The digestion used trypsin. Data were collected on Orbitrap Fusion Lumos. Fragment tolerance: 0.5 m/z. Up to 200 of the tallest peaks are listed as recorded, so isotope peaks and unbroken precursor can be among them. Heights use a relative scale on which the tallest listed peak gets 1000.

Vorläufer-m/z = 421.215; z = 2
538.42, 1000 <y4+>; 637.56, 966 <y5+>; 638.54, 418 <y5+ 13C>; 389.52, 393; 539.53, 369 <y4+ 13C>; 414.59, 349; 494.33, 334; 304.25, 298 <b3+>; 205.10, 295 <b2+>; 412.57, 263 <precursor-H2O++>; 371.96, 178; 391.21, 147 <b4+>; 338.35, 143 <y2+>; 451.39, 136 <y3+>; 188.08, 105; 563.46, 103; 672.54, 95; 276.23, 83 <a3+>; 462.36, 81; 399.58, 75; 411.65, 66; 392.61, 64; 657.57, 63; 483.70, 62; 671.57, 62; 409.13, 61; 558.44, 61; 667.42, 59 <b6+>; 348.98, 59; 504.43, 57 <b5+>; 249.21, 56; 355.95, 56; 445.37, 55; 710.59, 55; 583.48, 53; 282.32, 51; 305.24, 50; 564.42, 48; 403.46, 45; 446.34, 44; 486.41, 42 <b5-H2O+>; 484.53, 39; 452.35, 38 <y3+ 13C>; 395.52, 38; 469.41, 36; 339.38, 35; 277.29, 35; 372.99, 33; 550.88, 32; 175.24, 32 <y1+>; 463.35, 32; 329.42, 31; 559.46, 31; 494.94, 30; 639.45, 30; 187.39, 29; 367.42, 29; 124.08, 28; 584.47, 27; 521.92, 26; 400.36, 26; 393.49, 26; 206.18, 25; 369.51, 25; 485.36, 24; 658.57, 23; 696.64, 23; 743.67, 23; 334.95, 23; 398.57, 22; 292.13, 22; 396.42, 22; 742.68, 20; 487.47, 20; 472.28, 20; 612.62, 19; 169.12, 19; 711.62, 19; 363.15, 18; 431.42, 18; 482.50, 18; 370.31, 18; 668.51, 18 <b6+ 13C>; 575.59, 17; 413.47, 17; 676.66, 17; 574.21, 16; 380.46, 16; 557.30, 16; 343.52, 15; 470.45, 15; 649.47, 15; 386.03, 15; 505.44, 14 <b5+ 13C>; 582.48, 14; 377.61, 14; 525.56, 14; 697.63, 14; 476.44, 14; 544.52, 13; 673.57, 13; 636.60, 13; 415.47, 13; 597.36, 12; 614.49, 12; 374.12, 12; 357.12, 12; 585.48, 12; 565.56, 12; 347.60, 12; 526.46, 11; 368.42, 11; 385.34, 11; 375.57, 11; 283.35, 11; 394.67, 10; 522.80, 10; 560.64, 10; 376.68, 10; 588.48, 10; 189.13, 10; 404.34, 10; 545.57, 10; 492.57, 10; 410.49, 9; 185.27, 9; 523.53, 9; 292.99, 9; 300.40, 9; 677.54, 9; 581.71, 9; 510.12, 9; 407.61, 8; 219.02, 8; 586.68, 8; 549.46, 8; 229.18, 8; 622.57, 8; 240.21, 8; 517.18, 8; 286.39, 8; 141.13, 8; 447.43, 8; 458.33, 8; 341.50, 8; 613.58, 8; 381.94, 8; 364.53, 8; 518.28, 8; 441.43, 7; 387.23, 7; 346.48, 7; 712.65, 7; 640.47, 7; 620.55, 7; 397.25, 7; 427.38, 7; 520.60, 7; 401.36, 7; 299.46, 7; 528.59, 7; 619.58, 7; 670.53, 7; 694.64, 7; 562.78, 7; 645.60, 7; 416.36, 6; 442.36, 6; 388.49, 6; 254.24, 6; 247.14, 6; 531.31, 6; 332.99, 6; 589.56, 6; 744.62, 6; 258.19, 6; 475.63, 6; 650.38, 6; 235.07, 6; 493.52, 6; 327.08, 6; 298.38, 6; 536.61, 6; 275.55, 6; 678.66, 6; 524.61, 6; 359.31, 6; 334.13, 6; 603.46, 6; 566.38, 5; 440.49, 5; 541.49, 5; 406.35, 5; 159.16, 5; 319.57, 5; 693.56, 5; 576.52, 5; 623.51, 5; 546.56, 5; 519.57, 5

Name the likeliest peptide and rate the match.
GM(ox)VSLYR
How sure: 0.99

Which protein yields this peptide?
Ketol-acid reductoisomerase, chloroplastic (SELMODRAFT_157966, D8SSR5), residues 291 to 297; the same sequence is also encoded elsewhere (other genes: 1).

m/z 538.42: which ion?
m/z 538.42 represents y4+, namely the last 4 residues (SLYR), charge 1+.